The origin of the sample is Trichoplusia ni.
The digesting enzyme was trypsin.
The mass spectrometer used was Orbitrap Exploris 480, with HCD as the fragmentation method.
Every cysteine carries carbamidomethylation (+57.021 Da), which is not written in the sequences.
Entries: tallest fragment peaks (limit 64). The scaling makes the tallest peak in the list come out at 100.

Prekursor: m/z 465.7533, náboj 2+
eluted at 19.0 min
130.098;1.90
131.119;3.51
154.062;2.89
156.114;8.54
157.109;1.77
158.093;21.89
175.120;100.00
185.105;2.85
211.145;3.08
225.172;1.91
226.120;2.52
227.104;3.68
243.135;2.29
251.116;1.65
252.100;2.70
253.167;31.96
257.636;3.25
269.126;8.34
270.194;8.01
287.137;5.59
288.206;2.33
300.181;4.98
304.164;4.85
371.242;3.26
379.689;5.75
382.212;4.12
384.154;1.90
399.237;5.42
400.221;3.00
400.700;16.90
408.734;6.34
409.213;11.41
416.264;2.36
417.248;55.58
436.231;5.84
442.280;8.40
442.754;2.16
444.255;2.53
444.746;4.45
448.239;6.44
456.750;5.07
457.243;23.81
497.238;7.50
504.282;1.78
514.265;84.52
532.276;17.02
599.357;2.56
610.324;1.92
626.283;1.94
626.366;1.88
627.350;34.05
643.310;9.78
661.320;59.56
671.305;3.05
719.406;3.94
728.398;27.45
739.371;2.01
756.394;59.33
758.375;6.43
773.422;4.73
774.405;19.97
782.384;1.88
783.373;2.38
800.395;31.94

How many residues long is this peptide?
Residue count: 7.

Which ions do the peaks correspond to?
mz,ion
175.12,y1
514.27,b4
661.32,y5
756.39,b6
417.25,y3
627.35,b5
253.17,b2-NH3
800.40,y6-NH3
728.40,a6
457.24,parent-NH3(2+)
158.09,y1-NH3
532.28,y4
400.70,y6-NH3(2+)
409.21,y6(2+)
643.31,y5-H2O
270.19,b2
497.24,b4-NH3
287.14,y2-NH3
399.24,b3
456.75,parent-H2O(2+)
304.16,y2
382.21,b3-NH3
371.24,a3
257.64,b4(2+)
400.22,y3-NH3
599.36,a5
243.14,LE internal
739.37,b6-NH3
610.32,b5-NH3
157.11,y1-H2O

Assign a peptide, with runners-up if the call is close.
LREDLER (90%)

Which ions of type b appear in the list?
b2, b3, b4, b5 and b6.